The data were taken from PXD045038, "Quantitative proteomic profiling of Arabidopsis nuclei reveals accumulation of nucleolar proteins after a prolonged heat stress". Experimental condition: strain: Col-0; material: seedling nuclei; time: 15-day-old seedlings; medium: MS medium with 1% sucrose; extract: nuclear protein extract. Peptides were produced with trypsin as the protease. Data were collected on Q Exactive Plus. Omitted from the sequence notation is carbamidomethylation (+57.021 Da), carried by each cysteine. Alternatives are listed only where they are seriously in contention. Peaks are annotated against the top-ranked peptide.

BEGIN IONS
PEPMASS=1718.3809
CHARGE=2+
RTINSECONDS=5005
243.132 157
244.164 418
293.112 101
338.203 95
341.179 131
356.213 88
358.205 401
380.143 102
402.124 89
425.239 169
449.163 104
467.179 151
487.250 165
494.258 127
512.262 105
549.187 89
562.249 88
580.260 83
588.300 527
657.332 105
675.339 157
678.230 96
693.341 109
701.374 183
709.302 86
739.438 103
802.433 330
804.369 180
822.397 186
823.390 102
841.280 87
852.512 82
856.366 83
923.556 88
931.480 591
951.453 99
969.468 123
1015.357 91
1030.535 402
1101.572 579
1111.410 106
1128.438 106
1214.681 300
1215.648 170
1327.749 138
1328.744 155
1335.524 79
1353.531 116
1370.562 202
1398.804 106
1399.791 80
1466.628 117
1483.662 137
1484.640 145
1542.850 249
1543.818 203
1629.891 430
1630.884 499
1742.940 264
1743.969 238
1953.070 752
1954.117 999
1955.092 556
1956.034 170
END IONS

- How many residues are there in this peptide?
  32 residues long.

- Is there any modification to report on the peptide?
  No modifications to list.

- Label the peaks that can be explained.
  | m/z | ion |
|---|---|
| 1953.07 | y19 |
| 931.48 | y8 |
| 1101.57 | y10 |
| 588.30 | y5 |
| 1630.88 | y16 isotope |
| 1629.89 | y16 |
| 244.16 | y2 |
| 1030.54 | y9 |
| 358.21 | y3 |
| 802.43 | y7 |
| 1214.68 | y11 |
| 1742.94 | y17 |
| 1542.85 | y15 |
| 1370.56 | b12 |
| 822.40 | b7 |
| 701.37 | y6 |
| 804.37 | b7-H2O |
| 425.24 | b4-H2O |
| 487.25 | y4 |
| 243.13 | b2 |
| 675.34 | b6-H2O |
| 1328.74 | y12 isotope |
| 467.18 | internal SSYE |
| 1327.75 | y12 |
| 1483.66 | b13 |
| 341.18 | y3-NH3 |
| 969.47 | b8 |
| 1466.63 | b13-NH3 |
| 1353.53 | b12-NH3 |
| 693.34 | b6 |
| 1398.80 | y13 |
| 512.26 | b5-H2O |
| 380.14 | internal SYE |
| 293.11 | internal YE |
| 951.45 | b8-H2O |
| 338.20 | b3-H2O |
| 402.12 | internal NGDD |
| 356.21 | b3 |

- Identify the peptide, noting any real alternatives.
  ELLSSYEFNGDDIPIISGSALLAVETLTENPK
Chance of being right: 99%

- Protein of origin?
  Elongation factor Tu, chloroplastic (TUFA, P17745), residues 223 to 254 (other genes whose proteins hold it: 2).

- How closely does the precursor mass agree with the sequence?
  The computed m/z is 1718.3745; the error is therefore +3.7 ppm.